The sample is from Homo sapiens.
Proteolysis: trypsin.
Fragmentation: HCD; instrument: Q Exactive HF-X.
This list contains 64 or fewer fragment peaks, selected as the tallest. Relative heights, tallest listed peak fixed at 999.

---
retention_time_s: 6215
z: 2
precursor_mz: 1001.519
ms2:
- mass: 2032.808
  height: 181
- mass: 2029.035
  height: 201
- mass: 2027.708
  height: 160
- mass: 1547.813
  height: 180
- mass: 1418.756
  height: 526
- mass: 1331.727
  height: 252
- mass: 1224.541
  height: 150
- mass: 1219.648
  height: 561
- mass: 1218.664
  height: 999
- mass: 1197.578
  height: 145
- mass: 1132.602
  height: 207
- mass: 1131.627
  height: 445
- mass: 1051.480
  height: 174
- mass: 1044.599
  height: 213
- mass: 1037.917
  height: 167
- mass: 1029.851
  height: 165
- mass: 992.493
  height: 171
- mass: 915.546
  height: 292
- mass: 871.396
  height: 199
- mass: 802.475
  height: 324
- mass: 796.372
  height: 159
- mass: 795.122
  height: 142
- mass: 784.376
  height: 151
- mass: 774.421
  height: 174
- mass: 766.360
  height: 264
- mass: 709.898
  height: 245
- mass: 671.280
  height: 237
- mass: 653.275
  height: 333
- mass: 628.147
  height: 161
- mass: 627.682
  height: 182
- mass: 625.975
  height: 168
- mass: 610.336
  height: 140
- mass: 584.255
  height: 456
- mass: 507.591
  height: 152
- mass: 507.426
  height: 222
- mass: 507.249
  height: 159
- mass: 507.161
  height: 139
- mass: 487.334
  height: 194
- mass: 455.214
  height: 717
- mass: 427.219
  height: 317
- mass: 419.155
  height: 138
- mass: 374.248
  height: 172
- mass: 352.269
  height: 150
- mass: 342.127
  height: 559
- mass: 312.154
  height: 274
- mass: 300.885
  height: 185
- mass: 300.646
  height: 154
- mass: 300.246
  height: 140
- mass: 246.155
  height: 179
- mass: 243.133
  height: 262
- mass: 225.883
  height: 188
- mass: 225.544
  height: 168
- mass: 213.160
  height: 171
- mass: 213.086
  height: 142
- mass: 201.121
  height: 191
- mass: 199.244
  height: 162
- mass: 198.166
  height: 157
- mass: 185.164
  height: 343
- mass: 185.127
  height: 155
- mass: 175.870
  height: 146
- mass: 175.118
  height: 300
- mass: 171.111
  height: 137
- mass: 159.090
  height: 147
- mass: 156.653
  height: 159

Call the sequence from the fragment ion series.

The precursor at m/z 1001.519, charge 2+, has a neutral mass of 2001.023 Da.

y series | from C-terminus | start H2O + H+ (19.018):
y1 175.118: +156.100 = R
y2 246.155: +71.037 = A
y3 374.248: +128.093 = K
y4 487.334: +113.086 = L/I
y? 802.475: +315.141 = a gap that could be E + W
y? 915.546: +113.071 = L/I
y? 1044.599: +129.053 = E
y? 1131.627: +87.028 = S
y? 1218.664: +87.037 = S
y? 1547.813: +329.149 = a gap of unknown composition
Gap between the last y ion and the whole peptide (MH+): 454.22 = a gap of unknown composition

b ions, from the N-terminus, starting at a proton (1.007):
b2 213.086: +212.079 = a gap that could be D + P
b3 342.127: +129.041 = E
b4 455.214: +113.087 = L/I
b5 584.255: +129.041 = E
b6 671.280: +87.025 = S
b7 784.376: +113.096 = L/I
b8 871.396: +87.020 = S

Sequence with mass gaps: <212.079>ELESLSSEL<315.141>LKAR. L = Leu or Ile.

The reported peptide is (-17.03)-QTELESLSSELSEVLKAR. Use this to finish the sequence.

212.079: (-17.03)-QT, 212.080 by calculation
315.141: SEV, 315.143 by calculation
Calculated mass 2001.027 Da; observed 2001.023 Da.

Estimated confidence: confident
Assigned peaks: {"175.118": "y1+", "185.164": "int VL-CO", "201.121": "int SL", "213.086": "b2+", "213.160": "int VL", "243.133": "int EL", "246.155": "y2+", "342.127": "b3+", "374.248": "y3+", "427.219": "a4+", "455.214": "b4+", "487.334": "y4+", "584.255": "b5+", "653.275": "b6-H2O+", "671.280": "b6+", "709.898": "y13++", "766.360": "b7-H2O+", "774.421": "y14++", "784.376": "b7+", "802.475": "y7+", "871.396": "b8+", "915.546": "y8+", "992.493": "precursor-H2O++", "1044.599": "y9+", "1131.627": "y10+", "1218.664": "y11+", "1331.727": "y12+", "1418.756": "y13+", "1547.813": "y14+"}